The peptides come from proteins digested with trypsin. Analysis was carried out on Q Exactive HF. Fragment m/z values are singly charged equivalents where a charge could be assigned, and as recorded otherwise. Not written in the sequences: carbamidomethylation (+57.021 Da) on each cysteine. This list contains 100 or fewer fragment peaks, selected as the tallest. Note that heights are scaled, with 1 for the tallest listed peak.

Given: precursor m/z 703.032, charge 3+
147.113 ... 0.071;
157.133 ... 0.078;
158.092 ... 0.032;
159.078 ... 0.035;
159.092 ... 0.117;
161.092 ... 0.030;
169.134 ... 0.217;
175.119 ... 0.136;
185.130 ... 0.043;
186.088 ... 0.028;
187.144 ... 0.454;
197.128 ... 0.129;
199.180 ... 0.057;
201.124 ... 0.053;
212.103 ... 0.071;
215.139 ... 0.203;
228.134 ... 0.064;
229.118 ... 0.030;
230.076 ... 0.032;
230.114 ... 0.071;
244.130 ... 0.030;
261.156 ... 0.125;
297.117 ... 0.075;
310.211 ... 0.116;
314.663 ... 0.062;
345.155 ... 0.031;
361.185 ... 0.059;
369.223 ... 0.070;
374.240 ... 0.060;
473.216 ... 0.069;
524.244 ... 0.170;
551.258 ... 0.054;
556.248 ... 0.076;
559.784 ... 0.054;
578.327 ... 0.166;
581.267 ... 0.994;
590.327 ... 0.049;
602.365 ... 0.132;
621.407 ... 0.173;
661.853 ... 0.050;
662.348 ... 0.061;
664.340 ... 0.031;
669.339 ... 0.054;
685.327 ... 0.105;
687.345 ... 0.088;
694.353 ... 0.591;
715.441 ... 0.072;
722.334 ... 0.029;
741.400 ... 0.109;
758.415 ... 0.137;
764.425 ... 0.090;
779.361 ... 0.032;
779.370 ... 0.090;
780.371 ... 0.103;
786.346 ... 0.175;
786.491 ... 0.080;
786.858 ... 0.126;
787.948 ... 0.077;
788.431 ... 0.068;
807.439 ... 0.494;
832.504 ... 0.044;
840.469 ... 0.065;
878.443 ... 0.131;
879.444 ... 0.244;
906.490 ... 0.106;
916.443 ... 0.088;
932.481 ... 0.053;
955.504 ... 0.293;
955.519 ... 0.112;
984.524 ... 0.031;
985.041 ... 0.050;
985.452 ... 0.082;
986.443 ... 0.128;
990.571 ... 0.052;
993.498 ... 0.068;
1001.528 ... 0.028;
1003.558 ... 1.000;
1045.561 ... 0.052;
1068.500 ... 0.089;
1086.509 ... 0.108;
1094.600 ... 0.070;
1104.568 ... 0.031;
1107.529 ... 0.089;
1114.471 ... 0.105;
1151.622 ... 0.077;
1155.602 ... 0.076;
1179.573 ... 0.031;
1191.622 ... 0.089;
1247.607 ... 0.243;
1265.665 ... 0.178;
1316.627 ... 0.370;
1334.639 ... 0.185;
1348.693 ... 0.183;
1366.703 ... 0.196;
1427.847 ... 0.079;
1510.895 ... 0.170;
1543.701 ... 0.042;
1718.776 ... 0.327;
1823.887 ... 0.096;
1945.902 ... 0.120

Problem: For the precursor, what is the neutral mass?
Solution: In daltons, 2106.074, from (m/z − 1.00728) × 3.

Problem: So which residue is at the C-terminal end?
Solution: Arginine (R).

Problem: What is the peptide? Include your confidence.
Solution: TITGWQTQSTPVLLGYGER
How sure: firm

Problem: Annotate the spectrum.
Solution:
y9+: 1003.558
y5+: 581.267
y6+: 694.353
y7+: 807.439
a2+: 187.144
b2+: 215.139
y4+: 524.244
y1+: 175.119
b2-H2O+: 197.128
b9-NH3+: 986.443
Imm-W: 159.092
PVL internal: 310.211
b10-H2O+: 1086.509
y8+: 906.490
y11+: 1191.622
b8+: 916.443
b6+: 687.345
TGWQ internal: 473.216
y3+: 361.185
b6-H2O+: 669.339
y1-NH3+: 158.092
TGW internal: 345.155

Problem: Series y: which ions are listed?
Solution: y1, y3, y4, y5, y6, y7, y8, y9 and y11.